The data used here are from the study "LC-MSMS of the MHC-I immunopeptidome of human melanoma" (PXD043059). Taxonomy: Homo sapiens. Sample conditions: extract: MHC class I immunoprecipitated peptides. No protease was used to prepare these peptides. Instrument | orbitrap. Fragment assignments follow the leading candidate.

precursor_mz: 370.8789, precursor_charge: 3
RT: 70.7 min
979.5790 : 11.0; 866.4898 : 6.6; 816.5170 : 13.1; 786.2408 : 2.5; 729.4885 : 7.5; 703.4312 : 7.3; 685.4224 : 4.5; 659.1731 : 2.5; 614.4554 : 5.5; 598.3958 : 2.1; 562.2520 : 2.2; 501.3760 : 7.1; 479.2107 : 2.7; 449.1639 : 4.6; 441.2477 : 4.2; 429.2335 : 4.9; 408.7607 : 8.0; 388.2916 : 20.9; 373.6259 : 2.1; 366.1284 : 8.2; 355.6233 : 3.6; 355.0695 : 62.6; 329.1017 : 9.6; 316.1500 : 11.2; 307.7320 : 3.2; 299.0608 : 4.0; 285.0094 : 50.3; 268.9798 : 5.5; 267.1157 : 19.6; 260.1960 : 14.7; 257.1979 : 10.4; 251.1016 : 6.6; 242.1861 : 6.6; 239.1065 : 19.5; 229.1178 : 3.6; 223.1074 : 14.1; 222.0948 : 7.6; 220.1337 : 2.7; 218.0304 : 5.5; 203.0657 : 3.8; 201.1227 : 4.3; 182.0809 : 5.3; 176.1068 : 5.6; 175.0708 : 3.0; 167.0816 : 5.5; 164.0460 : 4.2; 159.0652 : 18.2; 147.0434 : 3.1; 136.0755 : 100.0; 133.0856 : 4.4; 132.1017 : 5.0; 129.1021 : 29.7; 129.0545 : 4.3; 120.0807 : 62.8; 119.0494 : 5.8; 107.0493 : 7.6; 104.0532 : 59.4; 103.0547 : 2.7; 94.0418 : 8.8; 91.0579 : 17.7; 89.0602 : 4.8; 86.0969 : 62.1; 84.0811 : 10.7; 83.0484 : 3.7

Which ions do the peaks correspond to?
mz,ion
132.1017,y1+ +I
260.1960,y2+ +K
388.2916,y3+ +K
501.3760,y4+ +I
614.4554,y5+ +L
307.7320,y5++
729.4885,y6+ +D
816.5170,y7+ +S
408.7607,y7++
979.5790,y8+ +Y
242.1861,y2-H2O+
267.1157,a2+
175.0708,int. SD-CO
201.1227,int. DL-CO
203.0657,int. SD
223.1074,int. YS-CO
229.1178,int. DL
251.1016,int. YS
257.1979,int. KK
316.1500,int. SDL
366.1284,int. YSD
429.2335,int. SDLI
479.2107,int. YSDL
84.0811,Imm-K-NH3
86.0969,Imm-L/I
104.0532,Imm-M
136.0755,Imm-Y

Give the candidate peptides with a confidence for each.
MYSDLIKKI - very high

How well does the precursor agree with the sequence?
The computed m/z is 370.8791; the error is therefore -0.5 ppm.

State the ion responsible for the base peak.
The ion observed at m/z 136.0755 is Imm-Y. It represents the immonium ion of tyrosine.

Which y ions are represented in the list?
y1, y2, y3, y4, y5, y6, y7 and y8.

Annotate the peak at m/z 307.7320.
That's y5++ at m/z 307.7320, in other words the last 5 residues (LIKKI), charge 2+.